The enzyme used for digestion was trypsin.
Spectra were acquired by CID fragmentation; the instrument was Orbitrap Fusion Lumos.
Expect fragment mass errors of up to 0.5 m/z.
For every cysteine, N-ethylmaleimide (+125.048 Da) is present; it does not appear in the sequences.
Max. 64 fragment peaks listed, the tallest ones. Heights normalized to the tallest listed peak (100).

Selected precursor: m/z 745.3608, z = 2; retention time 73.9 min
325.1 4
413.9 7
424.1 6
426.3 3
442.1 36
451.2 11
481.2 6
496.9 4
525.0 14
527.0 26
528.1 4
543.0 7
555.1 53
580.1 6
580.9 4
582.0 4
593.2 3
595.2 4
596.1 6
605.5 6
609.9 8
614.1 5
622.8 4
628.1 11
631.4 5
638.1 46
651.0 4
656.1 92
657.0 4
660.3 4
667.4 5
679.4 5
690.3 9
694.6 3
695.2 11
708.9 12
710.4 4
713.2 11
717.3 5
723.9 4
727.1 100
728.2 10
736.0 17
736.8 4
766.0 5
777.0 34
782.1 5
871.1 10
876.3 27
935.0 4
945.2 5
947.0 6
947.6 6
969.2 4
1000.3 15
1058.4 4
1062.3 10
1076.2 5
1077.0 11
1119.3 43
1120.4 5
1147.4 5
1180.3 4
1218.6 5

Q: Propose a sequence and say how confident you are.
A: IGTVGDAVSYIEEH (0.99)

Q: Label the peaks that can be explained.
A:
y3 413.9
y4 527.0
y5 690.3
y6 777.0
y7 876.3
y9 1062.3
y10 1119.3
y12++ 660.3
b6 543.0
b7 614.1
b8 713.2
b6-H2O 525.0
b7-H2O 596.1
b8-H2O 695.2
b9-H2O 782.1
b10-H2O 945.2
b11-H2O 1058.4
precursor-H2O++ 736.0
y4 isotope 528.1
y10 isotope 1120.4

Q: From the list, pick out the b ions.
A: b6, b7 and b8.

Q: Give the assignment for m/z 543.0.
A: The peak at m/z 543.0 is the ion b6, which here means the first 6 residues (IGTVGD), charge 1+.

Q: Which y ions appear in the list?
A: y3, y4, y5, y6, y7, y9, y10 and y12.